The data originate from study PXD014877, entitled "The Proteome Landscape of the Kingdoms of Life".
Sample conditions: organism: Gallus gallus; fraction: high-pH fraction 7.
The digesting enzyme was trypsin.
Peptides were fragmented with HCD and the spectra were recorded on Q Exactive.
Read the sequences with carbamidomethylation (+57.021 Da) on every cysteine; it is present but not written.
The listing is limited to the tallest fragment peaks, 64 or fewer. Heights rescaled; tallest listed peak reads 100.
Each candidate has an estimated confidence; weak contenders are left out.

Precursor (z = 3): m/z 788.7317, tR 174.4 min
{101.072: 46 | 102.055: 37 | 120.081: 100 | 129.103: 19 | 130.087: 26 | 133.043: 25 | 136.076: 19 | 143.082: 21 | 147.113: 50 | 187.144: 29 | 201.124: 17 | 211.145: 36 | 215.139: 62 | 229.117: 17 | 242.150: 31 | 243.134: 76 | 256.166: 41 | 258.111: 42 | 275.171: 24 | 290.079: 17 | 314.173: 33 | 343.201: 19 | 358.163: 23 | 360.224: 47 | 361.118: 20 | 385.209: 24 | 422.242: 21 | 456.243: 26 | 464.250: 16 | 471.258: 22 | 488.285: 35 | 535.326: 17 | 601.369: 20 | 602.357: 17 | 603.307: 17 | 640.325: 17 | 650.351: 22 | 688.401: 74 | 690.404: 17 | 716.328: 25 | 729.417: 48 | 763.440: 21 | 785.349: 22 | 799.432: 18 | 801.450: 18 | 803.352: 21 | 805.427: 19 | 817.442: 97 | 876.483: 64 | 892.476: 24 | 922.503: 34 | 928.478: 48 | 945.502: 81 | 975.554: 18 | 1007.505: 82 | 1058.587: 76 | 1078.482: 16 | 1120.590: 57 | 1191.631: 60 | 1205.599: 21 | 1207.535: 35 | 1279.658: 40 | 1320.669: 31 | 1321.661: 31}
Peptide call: ELLCEASFQEVLQESIQNVK
Match confidence: almost certain
Alternatives: -
Mods: only the fixed ones; Calculated mass: 2363.1679 Da; Explained intensity: 56%; Backbone bonds with an ion: 13 of 19; Neutral mass: 2363.173 Da
Peak annotations: imm(Q) 101.072, a1 102.055, imm(F) 120.081, y1-H2O 129.103, y1-NH3 130.087, imm(C(cam)) 133.043, y1 147.113, internal-SI 201.124, a2 215.139, internal-EV 229.117, internal-LQ 242.150, b2 243.134, internal-QE 258.111, internal-CE 290.079, y3-NH3 343.201, y3 360.224, internal-CEA 361.118, y8-H2O²⁺ 464.250, y4-NH3 471.258, y4 488.285, y5 601.369, y6 688.401, b6 716.328, b7-H2O 785.349, y7-H2O 799.432, b7 803.352, y7 817.442, y8-NH3 928.478, y8 945.502, y9 1058.587, b9 1078.482, b10 1207.535